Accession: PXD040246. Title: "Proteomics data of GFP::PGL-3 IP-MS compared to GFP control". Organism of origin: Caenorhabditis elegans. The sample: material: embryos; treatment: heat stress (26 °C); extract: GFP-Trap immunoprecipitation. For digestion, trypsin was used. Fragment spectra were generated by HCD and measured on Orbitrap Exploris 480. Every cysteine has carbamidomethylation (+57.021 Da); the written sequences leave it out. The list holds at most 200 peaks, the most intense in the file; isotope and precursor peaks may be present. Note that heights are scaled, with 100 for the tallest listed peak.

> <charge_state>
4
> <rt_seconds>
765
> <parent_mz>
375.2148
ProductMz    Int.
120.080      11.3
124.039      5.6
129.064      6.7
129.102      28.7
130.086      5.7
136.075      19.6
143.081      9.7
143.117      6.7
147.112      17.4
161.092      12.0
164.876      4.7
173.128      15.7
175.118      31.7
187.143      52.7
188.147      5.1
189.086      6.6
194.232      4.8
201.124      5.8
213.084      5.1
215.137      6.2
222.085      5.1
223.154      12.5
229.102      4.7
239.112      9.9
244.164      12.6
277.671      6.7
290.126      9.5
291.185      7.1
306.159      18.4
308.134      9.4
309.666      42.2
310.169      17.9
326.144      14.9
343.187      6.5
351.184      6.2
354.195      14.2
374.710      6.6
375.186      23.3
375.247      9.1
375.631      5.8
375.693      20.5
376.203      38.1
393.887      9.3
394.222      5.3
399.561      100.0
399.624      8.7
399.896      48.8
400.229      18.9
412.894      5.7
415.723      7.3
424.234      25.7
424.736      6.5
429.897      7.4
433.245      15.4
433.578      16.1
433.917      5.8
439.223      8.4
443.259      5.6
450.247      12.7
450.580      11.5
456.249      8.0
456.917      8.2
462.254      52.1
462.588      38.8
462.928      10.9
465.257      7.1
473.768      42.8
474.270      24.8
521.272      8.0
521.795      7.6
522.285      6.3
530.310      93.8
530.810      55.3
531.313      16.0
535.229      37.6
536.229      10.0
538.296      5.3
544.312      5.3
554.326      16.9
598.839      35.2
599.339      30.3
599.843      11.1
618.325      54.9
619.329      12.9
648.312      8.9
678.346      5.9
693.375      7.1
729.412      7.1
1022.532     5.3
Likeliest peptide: ISTHIVHELHRR
How sure: secure
Other candidates: none
Molecular formula: C65H108N24O17
Calculated mass: 1496.8324 Da
Matched intensity: 51%
Bonds covered: 8 of 11
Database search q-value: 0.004
Protein: 3-ketoacyl-CoA thiolase, mitochondrial (acaa-2, O45552)
Measured neutral mass: 1496.830 Da
Order not fixed by the main ion series: H7-E8, L9-R11
Annotation: 161.092 internal ST-CO, 173.128 a2, 175.118 y1, 189.086 internal ST, 201.124 b2, 239.112 internal TH, 291.185 y4++, 308.134 internal STH-H2O, 326.144 internal STH, 399.561 y9+++, 399.896 y9+++ 13C, 400.229 y9+++ 13C2, 415.723 y6-NH3++, 424.234 y6++, 424.736 y6++ 13C, 433.245 y10+++, 433.578 y10+++ 13C, 462.254 y11+++, 462.588 y11+++ 13C, 465.257 y7-NH3++, 473.768 y7++, 474.270 y7++ 13C, 521.795 y8-NH3++, 530.310 y8++, 530.810 y8++ 13C, 531.313 y8++ 13C2, 598.839 y9++, 599.339 y9++ 13C, 599.843 y9++ 13C2, 693.375 y5-NH3